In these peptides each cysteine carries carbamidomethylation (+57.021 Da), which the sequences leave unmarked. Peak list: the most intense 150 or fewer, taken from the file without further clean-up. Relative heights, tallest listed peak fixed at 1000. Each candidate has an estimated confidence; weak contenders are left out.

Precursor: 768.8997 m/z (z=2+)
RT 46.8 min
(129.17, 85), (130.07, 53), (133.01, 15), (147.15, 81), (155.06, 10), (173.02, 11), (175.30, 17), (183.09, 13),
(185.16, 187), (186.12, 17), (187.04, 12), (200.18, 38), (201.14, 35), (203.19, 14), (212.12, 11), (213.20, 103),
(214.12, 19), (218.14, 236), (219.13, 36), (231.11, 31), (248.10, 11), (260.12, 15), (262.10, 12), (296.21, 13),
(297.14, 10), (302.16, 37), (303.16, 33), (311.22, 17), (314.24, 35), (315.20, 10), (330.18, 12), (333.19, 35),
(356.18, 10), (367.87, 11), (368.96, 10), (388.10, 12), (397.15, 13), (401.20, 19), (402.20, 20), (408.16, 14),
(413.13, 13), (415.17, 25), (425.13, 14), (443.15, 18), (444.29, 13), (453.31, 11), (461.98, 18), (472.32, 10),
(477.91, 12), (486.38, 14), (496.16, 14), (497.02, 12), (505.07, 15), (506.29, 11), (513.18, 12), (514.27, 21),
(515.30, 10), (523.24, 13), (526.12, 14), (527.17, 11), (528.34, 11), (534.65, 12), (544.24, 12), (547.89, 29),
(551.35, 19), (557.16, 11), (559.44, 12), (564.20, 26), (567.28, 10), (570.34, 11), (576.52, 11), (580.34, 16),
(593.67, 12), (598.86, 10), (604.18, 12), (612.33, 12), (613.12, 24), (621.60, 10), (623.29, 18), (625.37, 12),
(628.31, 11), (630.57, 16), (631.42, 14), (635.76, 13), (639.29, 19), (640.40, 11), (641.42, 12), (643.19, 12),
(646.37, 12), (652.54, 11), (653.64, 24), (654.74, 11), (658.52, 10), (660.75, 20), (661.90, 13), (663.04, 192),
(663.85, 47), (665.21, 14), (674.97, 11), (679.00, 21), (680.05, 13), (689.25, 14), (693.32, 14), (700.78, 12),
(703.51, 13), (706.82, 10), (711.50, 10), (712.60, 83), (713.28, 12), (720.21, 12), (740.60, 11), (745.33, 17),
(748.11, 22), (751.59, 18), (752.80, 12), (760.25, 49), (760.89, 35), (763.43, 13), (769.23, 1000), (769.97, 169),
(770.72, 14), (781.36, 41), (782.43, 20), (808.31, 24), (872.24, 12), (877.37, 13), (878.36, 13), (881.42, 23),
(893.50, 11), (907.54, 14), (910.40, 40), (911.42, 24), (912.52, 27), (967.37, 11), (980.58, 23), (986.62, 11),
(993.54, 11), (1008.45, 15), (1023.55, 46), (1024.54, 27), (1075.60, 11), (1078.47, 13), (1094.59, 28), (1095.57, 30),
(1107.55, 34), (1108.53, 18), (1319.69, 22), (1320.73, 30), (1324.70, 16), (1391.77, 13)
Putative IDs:
1. IVTEAIERYEDAK - very strong
Mods: none
Molecular formula: C67H109N17O24
Calculated mass: 1535.7831 Da
Explained intensity: 33%
Bonds covered: 12 of 12
Protein: Inorganic pyrophosphatase (ppa, A0ABU5LV54)
Residues: 165-177
Peak assignments:
129.17: y1-H2O
147.15: y1
185.16: a2
200.18: y2-H2O
213.20: b2
218.14: y2
296.21: b3-H2O
314.24: b3
333.19: y3
486.38: a5
514.27: b5
547.89: y9++
625.37: y5
663.04: y11++
712.60: y12++
760.25: parent-H2O++
763.43: y6-H2O
781.36: y6
782.43: y6 13C
910.40: y7
911.42: y7 13C
912.52: b8
1023.55: y8
1024.54: y8 13C
1075.60: b9
1094.59: y9
1319.69: b11
1324.70: y11

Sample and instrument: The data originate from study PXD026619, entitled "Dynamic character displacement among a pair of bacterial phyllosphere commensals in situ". Organisms in this study: Rhizobium sp. Leaf68 and Sphingomonas sp. Leaf257. Proteins were digested with trypsin. The mass spectrometer used was Orbitrap Fusion, with HCD as the fragmentation method. MS2 resolution: low (0.5 m/z tolerance).